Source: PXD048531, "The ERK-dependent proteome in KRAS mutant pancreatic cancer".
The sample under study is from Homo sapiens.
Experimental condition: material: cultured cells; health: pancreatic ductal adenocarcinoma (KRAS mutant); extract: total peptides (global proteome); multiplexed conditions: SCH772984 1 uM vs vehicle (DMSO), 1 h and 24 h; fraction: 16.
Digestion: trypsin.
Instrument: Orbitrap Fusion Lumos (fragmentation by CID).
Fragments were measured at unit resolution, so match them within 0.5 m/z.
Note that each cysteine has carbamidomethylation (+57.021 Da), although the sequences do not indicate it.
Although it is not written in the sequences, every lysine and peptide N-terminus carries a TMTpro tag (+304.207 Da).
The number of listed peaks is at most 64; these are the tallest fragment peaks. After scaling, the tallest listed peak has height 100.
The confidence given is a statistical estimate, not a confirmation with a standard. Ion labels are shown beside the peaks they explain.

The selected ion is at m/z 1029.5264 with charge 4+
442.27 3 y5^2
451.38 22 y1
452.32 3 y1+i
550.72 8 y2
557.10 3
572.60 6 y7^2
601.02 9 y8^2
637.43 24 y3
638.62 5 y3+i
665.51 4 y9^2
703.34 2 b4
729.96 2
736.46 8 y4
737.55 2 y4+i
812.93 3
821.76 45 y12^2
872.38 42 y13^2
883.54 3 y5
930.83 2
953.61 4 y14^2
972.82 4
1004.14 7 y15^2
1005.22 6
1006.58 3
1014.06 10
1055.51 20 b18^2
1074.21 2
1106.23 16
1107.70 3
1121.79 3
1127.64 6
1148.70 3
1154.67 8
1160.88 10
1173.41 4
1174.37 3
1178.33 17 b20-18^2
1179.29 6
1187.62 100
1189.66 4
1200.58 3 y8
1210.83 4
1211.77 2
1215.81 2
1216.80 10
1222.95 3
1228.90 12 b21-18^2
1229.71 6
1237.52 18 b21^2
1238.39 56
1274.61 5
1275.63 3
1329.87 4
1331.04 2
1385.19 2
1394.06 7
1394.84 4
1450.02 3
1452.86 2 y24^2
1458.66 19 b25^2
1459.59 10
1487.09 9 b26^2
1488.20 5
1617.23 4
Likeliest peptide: GLVEPVNVVDN[Deamidated]GDGTHTVTYTPSQEGPYM[Oxidation]VSVK, probability 75%; or anything else, probability 25%
Observed mass: 4114.076 Da